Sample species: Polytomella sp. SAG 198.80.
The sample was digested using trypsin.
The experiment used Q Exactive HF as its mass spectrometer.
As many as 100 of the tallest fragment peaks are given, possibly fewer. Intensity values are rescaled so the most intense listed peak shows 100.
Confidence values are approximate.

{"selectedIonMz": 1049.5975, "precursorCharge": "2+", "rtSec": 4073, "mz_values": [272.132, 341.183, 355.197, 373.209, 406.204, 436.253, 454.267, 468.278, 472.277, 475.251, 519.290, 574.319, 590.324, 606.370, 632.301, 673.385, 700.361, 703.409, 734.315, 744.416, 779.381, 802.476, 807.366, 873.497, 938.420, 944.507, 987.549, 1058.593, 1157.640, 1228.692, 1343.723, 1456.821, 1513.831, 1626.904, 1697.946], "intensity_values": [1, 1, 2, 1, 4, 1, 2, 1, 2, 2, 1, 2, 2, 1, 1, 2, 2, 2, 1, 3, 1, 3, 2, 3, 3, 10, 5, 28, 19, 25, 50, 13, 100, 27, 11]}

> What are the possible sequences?
VSITAIGIDAVANAVLAIGSSR (99%)

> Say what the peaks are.
int(SITA) = 373.21, y4 = 406.20, b5-H2O = 454.27, b5 = 472.28, y5 = 519.29, y6 = 590.32, y7 = 703.41, y8 = 802.48, y10 = 987.55, y11 = 1058.59, y13 = 1228.69, y14 = 1343.72, y15 = 1456.82, y16 = 1513.83, y17 = 1626.90, y18 = 1697.95

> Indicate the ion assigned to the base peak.
mz=1513.831; ion=y16; description=the last 16 residues (GIDAVANAVLAIGSSR), charge 1+